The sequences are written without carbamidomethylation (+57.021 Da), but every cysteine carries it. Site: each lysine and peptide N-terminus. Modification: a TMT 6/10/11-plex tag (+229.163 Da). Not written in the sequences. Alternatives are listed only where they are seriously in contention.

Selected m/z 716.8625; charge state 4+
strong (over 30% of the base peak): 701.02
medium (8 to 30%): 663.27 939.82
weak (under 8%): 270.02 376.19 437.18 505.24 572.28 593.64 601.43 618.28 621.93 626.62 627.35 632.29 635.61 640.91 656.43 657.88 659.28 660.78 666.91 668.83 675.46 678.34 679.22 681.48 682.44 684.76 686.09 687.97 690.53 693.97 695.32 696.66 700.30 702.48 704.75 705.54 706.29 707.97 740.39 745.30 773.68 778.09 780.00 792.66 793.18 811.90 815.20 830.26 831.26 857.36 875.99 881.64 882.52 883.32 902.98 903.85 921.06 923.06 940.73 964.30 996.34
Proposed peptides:
1) ASERAEM(+15.99)MELNDRFASYIEK [70%]
2) ASERAEMM(+15.99)ELNDRFASYIEK [30%]
Protein match: Glial fibrillary acidic protein (Gfap, P03995)
Taxon: Mus musculus
Ion assignments, taking the likeliest candidate: 376.19 y1, 437.18 b6^2, 505.24 y2, 618.28 y3, 621.93 y8^2, 811.90 b12^2, 939.82 y6, 940.73 y6 iso1, 996.34 y14^2

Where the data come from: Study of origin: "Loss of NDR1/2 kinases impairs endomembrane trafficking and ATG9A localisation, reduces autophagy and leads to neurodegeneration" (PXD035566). The sample material stems from Mus musculus. Conditions of this sample: strain: C57BL/6J background; material: hippocampus; time: postnatal day 20; extract: total proteome (phospho-enrichment flow-through), high-pH reversed-phase fraction; tmt mix: 5 control and 5 Ndr1/2 double knockout hippocampi; fraction: high-pH fraction 4. Cleaved with trypsin. Peptides were fragmented with CID and the spectra were recorded on Orbitrap Eclipse. Expect fragment mass errors of up to 0.5 m/z.